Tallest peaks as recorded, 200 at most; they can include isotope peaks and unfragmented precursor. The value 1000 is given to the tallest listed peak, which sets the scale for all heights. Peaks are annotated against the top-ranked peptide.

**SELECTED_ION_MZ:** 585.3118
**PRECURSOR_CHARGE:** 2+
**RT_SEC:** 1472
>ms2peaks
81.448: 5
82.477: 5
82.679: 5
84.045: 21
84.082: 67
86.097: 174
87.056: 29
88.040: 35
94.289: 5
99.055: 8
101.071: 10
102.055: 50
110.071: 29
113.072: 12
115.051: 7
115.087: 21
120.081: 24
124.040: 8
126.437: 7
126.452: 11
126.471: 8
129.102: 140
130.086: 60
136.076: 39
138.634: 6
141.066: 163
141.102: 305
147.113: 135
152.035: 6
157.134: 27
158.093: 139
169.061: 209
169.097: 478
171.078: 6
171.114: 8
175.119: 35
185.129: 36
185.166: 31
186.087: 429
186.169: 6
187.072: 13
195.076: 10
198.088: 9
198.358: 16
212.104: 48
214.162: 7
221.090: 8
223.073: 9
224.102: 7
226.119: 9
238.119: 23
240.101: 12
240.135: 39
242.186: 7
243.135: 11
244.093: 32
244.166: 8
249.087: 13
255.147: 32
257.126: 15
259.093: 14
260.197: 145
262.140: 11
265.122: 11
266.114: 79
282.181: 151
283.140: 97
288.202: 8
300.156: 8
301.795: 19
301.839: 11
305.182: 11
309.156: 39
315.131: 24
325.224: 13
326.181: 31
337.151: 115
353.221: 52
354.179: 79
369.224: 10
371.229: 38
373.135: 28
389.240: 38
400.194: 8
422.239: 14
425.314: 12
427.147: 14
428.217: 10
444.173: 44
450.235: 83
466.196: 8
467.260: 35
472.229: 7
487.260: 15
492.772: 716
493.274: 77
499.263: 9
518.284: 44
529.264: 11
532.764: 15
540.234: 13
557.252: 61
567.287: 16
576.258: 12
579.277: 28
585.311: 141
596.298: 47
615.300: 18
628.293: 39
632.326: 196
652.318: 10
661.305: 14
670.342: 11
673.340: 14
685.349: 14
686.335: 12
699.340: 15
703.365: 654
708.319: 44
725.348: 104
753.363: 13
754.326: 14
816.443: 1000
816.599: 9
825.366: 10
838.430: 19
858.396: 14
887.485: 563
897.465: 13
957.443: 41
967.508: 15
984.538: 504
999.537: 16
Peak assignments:
mz,ion
147.113,y1
260.197,y2
389.240,y3
518.284,y4
632.326,y5
703.365,y6
816.443,y7
887.485,y8
984.538,y9
492.772,y9++
186.087,b2
283.140,b3
354.179,b4
467.260,b5
129.102,y1-H2O
130.086,y1-NH3
242.186,y2-H2O
371.229,y3-H2O
615.300,y5-NH3
685.349,y6-H2O
686.335,y6-NH3
967.508,y9-NH3
169.061,b2-NH3
266.114,b3-NH3
337.151,b4-NH3
450.235,b5-NH3
158.093,a2
255.147,a3
326.181,a4
585.311,parent++
141.102,internal PA-CO
157.134,internal AL-CO
169.097,internal PA
185.129,internal AL
212.104,internal NP
243.135,internal EL
244.093,internal NE
259.093,internal EE
282.181,internal PAL
315.131,internal ANE
353.221,internal PALA
373.135,internal NEE
428.217,internal LANE
444.173,internal ANEE
84.045,immonium E-H2O
84.082,immonium K-NH3
86.097,immonium L/I
87.056,immonium N
102.055,immonium E
493.274,y9++ 13C
First choice: ANPALANEELK
Confidence: 0.99
Mods: none | Molecular formula: C50H84N14O18 | Calculated mass: 1168.6088 Da | Mass error: +0.2 ppm | Explained intensity: 83% | Bond coverage: 9 of 10 | Taxon: Sordaria macrospora | Precursor neutral mass: 1168.609 Da | Specificity: one end was not made by the enzyme | Order taken from the database: A1-N2

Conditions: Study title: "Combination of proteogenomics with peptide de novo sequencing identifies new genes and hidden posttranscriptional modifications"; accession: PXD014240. Species sampled: Sordaria macrospora. Experimental condition: strain: R19027 (wild type); genotype: wild type; genome: PRJNA391581; material: mycelium; time: 7 days; medium: BMM liquid medium; method: trypsin digestion, pH 8. Protease for the digest: trypsin.